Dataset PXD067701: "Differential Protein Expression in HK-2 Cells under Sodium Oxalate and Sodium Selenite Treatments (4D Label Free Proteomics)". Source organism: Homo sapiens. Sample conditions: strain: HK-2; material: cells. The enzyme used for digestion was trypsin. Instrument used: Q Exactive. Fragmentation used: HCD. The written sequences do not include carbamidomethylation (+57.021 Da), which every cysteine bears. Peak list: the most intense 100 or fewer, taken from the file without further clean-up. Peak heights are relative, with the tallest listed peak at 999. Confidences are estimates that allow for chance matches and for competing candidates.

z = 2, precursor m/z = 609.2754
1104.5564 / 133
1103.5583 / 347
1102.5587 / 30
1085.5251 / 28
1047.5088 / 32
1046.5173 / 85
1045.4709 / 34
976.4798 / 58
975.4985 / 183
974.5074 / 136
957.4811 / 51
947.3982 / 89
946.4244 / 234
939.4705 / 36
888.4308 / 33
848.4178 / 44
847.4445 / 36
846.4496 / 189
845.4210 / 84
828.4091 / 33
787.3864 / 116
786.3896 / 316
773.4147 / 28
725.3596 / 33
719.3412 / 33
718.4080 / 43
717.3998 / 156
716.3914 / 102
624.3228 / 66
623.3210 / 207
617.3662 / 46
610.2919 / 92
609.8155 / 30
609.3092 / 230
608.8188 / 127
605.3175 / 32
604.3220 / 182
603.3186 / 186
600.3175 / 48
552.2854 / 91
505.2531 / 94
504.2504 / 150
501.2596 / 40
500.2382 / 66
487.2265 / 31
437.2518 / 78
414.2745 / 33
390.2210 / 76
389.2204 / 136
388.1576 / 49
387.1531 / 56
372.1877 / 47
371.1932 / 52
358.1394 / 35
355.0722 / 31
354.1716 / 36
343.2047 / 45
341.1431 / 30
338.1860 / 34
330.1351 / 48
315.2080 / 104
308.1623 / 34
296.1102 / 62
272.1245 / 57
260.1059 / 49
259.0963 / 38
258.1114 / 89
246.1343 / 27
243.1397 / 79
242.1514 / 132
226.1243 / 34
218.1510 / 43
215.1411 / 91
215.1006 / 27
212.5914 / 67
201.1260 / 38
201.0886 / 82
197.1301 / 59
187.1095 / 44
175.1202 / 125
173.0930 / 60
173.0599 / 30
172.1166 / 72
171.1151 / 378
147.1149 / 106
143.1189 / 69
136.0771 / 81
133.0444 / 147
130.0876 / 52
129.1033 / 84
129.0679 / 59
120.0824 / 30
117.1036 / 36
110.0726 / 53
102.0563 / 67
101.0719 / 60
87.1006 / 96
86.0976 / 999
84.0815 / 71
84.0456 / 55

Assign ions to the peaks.
mz,ion
175.1202,y1+ +R
338.1860,y2+ +Y
437.2518,y3+ +V
552.2854,y4+ +D
623.3210,y5+ +A
786.3896,y6+ +Y
946.4244,y7+ +C
1045.4709,y8+ +V
173.0599,b2+ +GD
272.1245,b3+ +V
605.3175,y5-H2O+
133.0444,immonium C(cam)
136.0771,immonium Y
624.3228,y5+ isotope
787.3864,y6+ isotope

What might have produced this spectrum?
* GDVCYADVYR: confident, 99%

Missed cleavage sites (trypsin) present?
It has none.

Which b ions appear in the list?
b2 and b3.